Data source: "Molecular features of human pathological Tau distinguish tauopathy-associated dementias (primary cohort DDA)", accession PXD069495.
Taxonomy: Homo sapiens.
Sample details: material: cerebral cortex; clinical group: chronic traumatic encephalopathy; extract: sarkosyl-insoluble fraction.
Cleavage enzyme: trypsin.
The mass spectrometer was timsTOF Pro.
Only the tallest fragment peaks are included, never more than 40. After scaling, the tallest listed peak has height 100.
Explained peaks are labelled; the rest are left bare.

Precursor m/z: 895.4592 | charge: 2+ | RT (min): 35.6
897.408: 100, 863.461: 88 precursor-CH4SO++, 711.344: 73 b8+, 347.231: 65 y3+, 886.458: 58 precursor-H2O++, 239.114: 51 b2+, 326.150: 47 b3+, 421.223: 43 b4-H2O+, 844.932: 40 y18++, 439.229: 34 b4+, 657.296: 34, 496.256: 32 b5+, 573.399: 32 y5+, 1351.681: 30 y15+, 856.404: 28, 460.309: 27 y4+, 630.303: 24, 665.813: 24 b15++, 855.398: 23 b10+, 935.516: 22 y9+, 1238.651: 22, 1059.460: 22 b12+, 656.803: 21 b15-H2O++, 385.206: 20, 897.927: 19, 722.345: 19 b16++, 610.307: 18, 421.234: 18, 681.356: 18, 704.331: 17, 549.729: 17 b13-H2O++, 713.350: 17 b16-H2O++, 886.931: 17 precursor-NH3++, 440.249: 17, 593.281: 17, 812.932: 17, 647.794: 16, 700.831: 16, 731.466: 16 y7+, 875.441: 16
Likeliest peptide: THSLGGGTGSGM[Oxidation]GTLLISK
Posterior probability: 50%
Also possible: THSLGGGTGSGM[Oxidation]GTLLLSK (50%)